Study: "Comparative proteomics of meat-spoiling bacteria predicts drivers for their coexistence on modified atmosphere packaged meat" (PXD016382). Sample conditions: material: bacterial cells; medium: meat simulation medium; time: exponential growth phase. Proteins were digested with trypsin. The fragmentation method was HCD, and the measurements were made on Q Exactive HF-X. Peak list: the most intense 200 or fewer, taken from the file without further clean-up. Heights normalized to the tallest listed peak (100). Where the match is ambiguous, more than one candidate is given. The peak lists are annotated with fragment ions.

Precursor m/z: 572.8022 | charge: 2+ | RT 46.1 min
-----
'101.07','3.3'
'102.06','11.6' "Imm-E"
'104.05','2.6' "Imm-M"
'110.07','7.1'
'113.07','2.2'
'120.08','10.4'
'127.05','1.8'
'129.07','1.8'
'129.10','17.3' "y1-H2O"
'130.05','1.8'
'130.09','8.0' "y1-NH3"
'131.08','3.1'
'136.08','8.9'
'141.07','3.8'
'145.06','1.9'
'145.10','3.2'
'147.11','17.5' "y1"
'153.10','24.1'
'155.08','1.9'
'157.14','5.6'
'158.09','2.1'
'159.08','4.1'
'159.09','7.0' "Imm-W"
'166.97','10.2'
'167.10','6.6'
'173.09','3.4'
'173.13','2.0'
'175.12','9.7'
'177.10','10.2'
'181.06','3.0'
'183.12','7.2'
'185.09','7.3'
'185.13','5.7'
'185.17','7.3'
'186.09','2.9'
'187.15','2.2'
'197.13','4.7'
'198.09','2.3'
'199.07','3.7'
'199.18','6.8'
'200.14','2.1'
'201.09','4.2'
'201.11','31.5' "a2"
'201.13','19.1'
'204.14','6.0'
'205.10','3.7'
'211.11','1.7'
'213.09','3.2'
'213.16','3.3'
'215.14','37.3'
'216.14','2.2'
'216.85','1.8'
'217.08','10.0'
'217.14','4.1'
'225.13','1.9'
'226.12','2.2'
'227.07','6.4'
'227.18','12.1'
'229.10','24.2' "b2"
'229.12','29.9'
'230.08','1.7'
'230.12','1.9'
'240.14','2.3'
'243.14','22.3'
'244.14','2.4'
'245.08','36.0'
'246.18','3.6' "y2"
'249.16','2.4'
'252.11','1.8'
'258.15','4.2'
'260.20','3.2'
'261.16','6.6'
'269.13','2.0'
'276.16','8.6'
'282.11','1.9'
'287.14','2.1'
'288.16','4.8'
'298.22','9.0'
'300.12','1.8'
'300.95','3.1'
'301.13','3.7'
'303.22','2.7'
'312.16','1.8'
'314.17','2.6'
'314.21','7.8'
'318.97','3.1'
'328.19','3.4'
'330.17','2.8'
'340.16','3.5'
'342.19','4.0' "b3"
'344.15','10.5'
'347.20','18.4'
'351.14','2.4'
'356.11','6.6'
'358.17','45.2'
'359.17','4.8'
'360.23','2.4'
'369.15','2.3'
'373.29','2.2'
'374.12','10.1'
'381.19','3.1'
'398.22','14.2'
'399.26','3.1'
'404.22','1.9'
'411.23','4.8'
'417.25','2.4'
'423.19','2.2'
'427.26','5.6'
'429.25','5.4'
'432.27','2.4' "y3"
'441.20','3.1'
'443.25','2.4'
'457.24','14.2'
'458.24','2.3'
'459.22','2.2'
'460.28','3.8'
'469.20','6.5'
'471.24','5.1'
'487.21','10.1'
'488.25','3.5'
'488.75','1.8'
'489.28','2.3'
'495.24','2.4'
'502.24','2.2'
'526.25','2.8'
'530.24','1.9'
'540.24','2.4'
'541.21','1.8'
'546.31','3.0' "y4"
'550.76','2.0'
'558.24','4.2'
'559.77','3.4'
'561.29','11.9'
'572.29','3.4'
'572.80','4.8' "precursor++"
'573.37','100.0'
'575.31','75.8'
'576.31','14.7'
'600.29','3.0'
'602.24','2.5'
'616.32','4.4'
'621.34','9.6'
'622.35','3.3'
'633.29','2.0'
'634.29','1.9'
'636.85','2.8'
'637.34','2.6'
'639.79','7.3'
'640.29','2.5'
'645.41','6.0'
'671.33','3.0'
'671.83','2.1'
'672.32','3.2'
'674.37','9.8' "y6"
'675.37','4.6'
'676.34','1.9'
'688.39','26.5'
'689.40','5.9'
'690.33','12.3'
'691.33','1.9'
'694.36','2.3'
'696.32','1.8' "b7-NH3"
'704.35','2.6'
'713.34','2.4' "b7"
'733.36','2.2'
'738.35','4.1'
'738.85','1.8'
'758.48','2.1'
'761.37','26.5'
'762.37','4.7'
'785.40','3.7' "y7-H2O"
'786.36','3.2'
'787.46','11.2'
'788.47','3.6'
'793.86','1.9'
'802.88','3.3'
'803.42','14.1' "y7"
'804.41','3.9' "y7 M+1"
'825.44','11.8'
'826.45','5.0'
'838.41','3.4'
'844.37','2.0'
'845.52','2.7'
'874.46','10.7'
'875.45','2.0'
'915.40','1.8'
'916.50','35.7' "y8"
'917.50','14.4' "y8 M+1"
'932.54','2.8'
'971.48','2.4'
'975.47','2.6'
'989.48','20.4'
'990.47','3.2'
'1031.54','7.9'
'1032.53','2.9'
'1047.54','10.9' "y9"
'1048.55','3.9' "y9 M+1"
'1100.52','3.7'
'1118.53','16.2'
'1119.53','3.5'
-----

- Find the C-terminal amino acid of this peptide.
  That is lysine (K).

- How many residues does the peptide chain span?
  It has 10 residues.

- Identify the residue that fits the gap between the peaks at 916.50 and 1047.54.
  Gap of 131.04 observed, consistent with residue mass 131.04 for methionine (M).

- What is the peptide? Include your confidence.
  #1 PMIEGANWVK (confident)

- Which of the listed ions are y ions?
  y1, y2, y3, y4, y6, y7, y8 and y9.

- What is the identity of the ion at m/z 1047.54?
  The peak at m/z 1047.54 is the ion y9, which here means the last 9 residues (MIEGANWVK), charge 1+.